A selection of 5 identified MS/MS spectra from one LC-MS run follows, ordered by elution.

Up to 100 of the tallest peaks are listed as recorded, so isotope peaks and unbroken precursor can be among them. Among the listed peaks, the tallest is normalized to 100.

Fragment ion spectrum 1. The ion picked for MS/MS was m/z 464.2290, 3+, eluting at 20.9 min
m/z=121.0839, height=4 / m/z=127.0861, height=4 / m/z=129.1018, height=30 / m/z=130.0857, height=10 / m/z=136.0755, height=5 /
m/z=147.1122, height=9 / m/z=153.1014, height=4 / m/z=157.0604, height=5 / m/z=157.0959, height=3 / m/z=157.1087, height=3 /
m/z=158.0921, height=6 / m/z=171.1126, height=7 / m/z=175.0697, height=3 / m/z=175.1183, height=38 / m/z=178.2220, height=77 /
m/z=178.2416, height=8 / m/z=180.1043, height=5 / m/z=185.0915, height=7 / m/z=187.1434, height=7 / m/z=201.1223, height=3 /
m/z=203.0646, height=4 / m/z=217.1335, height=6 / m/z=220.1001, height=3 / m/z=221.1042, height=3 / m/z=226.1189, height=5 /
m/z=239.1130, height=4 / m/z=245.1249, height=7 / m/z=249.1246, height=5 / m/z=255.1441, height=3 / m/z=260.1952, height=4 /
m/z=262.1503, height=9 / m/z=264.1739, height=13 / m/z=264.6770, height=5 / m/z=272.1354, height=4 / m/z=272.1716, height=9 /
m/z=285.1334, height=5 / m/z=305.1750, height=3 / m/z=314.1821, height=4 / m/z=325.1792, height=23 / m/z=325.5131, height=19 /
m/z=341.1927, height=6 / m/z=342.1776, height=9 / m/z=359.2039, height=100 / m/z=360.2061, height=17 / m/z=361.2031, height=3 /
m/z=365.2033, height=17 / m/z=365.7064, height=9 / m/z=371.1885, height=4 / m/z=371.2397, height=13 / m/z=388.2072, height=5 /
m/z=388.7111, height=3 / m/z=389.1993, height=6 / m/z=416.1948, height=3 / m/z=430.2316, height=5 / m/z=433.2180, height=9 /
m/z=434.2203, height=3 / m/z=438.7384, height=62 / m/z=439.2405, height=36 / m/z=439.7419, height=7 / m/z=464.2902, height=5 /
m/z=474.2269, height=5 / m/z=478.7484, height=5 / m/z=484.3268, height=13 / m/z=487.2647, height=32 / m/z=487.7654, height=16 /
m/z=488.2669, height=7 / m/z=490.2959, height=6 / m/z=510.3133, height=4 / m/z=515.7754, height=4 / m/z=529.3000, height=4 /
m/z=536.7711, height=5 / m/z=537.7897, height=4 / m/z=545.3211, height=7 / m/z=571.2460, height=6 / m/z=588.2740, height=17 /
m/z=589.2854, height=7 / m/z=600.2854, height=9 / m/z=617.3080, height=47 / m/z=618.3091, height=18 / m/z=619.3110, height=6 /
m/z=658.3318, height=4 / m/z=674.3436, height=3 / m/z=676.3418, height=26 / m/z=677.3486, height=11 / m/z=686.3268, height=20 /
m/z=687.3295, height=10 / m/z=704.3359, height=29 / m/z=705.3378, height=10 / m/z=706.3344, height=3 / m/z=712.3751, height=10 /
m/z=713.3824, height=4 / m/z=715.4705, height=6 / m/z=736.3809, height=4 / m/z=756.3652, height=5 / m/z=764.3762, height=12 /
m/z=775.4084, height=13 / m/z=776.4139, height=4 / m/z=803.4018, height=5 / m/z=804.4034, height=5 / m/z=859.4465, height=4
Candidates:
- FERPSSVNDPSR, very high
Calculated mass: 1389.6637 Da
Mass error: +1.1 ppm
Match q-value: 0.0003
Residues whose order the peaks leave open: F1-R3, P4-S5
Labelled peaks:
ion	m/z
y1-H2O+	157.1087
y1-NH3+	158.0921
y1+	175.1183
y3++	180.1043
y2-NH3+	245.1249
a2+	249.1246
y2+	262.1503
y3-H2O+	341.1927
y3-NH3+	342.1776
y3+	359.2039
y3+ M+1	360.2061
int. PSSV	371.1885
b3-NH3+	416.1948
b3+	433.2180
b3+ M+1	434.2203
y4+	474.2269
y5-NH3+	571.2460
y5+	588.2740
b5-NH3+	600.2854
b5+	617.3080
b5+ M+1	618.3091
b5+ M+2	619.3110
a6+	676.3418
a6+ M+1	677.3486
b6-H2O+	686.3268
b6-H2O+ M+1	687.3295
b6+	704.3359
b6+ M+1	705.3378
y7-H2O+	756.3652
a7+	775.4084
a7+ M+1	776.4139
b7+	803.4018
b7+ M+1	804.4034

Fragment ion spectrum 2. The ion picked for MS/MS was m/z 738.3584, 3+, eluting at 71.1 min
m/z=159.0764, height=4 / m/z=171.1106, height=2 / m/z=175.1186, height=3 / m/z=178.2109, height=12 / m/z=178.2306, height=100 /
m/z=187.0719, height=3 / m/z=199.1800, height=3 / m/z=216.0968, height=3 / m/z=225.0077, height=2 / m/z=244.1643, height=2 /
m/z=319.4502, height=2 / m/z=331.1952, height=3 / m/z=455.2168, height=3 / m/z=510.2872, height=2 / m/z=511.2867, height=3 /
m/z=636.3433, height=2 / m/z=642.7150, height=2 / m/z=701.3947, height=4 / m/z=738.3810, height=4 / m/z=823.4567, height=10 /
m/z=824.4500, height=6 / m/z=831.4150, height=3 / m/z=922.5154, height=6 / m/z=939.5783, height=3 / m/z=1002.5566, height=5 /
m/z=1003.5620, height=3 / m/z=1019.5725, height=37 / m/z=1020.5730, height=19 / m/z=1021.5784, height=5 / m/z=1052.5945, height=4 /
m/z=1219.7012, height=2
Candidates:
- SSSC[Carbamidomethyl]LEDTNSLPVGNLQVHR, high
Calculated mass: 2212.0542 Da
Mass error: -0.4 ppm
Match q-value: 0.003
Residues whose order the peaks leave open: S1-N9, S10-L11, G14-H19
Labelled peaks:
ion	m/z
y1+	175.1186
y9++	510.2872
y7+	823.4567
y15-NH3++	831.4150
y8+	922.5154
y9-NH3+	1002.5566
y9-NH3+ M+1	1003.5620
y9+	1019.5725
y9+ M+1	1020.5730
y9+ M+2	1021.5784
y11+	1219.7012

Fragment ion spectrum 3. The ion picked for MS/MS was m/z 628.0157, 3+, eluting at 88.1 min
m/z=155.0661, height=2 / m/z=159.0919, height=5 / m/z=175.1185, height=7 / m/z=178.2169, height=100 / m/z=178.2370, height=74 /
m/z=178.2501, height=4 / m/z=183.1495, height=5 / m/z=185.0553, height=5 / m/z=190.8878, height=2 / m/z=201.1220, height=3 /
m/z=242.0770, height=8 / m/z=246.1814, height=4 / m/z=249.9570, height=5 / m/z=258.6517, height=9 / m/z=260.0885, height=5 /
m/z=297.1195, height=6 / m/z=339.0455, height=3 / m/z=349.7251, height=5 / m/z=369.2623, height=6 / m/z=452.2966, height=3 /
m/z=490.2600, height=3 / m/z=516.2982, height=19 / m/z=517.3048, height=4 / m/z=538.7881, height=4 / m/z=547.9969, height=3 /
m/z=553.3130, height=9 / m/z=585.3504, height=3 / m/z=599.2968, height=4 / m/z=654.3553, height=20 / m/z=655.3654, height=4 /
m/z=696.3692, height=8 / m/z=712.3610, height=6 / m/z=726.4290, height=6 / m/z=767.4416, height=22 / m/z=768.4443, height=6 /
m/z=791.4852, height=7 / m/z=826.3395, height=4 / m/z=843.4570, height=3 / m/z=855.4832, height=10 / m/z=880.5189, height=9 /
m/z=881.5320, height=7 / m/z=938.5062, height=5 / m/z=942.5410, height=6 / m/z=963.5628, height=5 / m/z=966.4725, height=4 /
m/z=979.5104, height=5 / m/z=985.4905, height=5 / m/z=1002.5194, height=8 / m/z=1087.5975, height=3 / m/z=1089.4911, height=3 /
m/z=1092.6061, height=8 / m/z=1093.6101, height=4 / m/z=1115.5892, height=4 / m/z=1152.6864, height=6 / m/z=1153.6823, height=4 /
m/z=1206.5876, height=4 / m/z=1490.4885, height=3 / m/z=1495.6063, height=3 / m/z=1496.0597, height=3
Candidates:
- RVIM[Oxidation]PLEM[Oxidation]ILTSYKR, very high
Calculated mass: 1881.0216 Da
Mass error: +1.9 ppm
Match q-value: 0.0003
Residues whose order the peaks leave open: R1-I3, P5-L6, S12-K14
Labelled peaks:
ion	m/z
y1+	175.1185
b4++	258.6517
b3+	369.2623
b4-CH4SO+	452.2966
b4+	516.2982
b4+ M+1	517.3048
y4+	553.3130
y5+	654.3553
b6+	726.4290
y6+	767.4416
y6+ M+1	768.4443
b7+	855.4832
y7+	880.5189
y8-CH4SO+	963.5628
b8-NH3+	985.4905
b8+	1002.5194
a9+	1087.5975
y9-CH4SO+	1092.6061
y9-CH4SO+ M+1	1093.6101
b9+	1115.5892

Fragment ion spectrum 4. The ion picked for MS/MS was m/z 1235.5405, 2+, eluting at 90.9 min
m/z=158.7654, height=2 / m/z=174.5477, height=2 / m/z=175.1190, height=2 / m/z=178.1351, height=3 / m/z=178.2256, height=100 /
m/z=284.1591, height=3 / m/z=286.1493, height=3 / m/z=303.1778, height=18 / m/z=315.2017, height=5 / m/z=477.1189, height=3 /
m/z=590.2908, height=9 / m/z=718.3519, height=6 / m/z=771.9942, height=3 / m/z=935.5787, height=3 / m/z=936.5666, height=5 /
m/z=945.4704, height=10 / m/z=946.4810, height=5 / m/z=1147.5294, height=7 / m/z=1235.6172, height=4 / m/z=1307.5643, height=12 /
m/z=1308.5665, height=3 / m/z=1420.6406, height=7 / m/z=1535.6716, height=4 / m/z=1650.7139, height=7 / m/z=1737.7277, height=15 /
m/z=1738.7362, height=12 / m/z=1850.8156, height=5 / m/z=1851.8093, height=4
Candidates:
- TSLC[Carbamidomethyl]SALSDDLC[Carbamidomethyl]SDNLQATDQR, very high
Calculated mass: 2469.0748 Da
Mass error: -3.4 ppm
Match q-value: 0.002
Residues whose order the peaks leave open: T1-A6, S13-D14, N15-L16, A18-D20
Labelled peaks:
ion	m/z
y1+	175.1190
b3-H2O+	284.1591
y2-NH3+	286.1493
y2+	303.1778
y5+	590.2908
y6+	718.3519
y8+	945.4704
y8+ M+1	946.4810
y10+	1147.5294
y11+	1307.5643
y11+ M+1	1308.5665
y12+	1420.6406
y13+	1535.6716
y14+	1650.7139
y15+	1737.7277
y15+ M+1	1738.7362
y16+	1850.8156
y16+ M+1	1851.8093

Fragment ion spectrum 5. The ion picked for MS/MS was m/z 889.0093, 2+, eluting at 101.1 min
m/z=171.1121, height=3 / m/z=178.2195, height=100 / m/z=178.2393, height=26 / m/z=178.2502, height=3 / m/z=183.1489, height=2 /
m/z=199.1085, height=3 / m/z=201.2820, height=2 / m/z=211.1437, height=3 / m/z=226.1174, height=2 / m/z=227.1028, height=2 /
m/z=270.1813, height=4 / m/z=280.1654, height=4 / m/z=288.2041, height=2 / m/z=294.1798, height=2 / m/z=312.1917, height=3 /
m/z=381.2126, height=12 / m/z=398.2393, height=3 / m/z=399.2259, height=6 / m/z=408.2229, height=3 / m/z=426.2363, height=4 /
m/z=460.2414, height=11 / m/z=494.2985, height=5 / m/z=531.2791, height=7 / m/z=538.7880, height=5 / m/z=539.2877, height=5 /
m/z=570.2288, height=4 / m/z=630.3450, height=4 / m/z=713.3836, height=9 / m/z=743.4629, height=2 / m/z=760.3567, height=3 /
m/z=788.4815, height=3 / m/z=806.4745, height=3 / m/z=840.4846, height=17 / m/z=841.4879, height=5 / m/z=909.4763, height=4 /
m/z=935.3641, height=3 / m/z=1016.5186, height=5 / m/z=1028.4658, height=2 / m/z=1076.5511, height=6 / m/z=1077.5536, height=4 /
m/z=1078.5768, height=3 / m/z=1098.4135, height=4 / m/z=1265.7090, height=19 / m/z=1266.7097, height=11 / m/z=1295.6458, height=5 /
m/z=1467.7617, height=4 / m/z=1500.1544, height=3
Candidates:
- TPLSLPGATVPIVAPESK, high
Calculated mass: 1776.0033 Da
Mass error: +0.4 ppm
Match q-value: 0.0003
Residues whose order the peaks leave open: T1-P2, P6-V10, P11-I12, P15-K18
Labelled peaks:
ion	m/z
a2+	171.1121
b2+	199.1085
int. PGA	226.1174
b3-H2O+	294.1798
b3+	312.1917
b4-H2O+	381.2126
b4+	399.2259
int. PGATV	426.2363
y4+	460.2414
b5-H2O+	494.2985
y5+	531.2791
y6+	630.3450
y8+	840.4846
y8+ M+1	841.4879
y13+	1265.7090
y13+ M+1	1266.7097

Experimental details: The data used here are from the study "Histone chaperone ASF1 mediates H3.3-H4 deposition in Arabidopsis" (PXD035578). Material from Arabidopsis thaliana was analysed. Co-immunoprecipitation of epitope-tagged ASF1 from young inflorescences; urea digestion with Lys-C and trypsin; C18 desalting; 140 min nano-LC gradient on an in-house ReproSil C18 column; Orbitrap Fusion/Lumos MS/MS. Conditions of this sample: strain: Col-0; method: IP-MS, 140 min gradient, Orbitrap. Proteolytic enzyme: trypsin. Fragmentation type: HCD.